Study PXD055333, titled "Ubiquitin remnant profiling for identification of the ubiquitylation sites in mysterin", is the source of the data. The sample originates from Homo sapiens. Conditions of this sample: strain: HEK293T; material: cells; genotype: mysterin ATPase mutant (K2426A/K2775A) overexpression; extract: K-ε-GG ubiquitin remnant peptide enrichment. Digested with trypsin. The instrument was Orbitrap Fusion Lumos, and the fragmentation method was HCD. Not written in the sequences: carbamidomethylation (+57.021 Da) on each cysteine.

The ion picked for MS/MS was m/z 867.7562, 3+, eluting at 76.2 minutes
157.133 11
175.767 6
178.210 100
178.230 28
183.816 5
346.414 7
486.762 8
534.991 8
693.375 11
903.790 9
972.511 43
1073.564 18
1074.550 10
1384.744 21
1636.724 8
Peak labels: y7 972.511, y7++ 486.762, y8 1073.564, y11 1384.744, a2 157.133
Possible identities:
1) ALSDDGVSDLEDPTLTPLK(gg)DTER (prob. 60%)